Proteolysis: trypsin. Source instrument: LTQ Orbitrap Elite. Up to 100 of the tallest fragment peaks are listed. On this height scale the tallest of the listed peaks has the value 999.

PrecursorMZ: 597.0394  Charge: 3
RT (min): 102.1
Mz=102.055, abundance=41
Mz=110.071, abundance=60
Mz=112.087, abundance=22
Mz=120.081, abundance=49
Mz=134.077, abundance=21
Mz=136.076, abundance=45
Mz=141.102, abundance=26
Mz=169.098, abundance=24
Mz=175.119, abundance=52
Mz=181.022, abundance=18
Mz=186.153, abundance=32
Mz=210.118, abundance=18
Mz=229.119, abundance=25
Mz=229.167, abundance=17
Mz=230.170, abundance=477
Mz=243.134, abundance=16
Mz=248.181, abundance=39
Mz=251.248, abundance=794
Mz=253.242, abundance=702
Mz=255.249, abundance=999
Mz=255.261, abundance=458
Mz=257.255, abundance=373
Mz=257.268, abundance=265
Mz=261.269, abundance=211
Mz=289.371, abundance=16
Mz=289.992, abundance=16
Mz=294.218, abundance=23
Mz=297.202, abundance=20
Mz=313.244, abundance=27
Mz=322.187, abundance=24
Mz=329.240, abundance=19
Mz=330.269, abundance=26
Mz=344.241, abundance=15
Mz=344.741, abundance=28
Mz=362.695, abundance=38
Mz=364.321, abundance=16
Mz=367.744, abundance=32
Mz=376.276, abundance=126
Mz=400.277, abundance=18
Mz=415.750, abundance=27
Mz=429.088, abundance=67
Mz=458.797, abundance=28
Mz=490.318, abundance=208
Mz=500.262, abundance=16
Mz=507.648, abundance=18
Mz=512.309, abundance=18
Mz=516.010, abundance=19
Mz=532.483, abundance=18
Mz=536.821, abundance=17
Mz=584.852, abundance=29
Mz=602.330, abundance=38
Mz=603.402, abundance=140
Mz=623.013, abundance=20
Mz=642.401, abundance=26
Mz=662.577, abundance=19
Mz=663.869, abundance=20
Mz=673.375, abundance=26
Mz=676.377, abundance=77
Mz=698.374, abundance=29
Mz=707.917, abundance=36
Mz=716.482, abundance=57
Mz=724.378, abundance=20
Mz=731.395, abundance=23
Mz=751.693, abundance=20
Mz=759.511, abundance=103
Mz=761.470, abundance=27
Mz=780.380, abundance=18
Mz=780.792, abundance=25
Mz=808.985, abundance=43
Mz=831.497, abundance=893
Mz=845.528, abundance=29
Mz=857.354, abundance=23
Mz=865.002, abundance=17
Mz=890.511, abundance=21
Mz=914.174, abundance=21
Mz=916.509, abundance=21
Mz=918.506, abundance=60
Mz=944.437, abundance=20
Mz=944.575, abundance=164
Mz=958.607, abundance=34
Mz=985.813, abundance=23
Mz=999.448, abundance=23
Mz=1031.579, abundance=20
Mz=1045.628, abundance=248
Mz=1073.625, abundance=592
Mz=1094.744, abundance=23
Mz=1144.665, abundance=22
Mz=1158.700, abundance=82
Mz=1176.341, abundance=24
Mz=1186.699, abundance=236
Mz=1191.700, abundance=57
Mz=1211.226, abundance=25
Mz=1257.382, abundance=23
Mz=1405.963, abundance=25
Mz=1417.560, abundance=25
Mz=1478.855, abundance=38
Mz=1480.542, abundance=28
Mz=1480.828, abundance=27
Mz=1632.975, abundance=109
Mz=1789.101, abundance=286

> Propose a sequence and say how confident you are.
[TMT6plex]-K[TMT6plex]EDLELINK[TMT6plex]
Certainty: almost certain, 98%

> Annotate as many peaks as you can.
102.055 (immonium E), 230.170 (whole tag), 294.218 (b1^2), 376.276 (y1), 490.318 (y2), 584.852 (b6-H2O^2), 603.402 (y3), 831.497 (b3), 845.528 (y5), 944.575 (b4), 958.607 (y6), 1045.628 (a5), 1073.625 (b5), 1186.699 (b6), 1789.101 (precursor)

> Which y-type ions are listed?
y1, y2, y3, y5 and y6.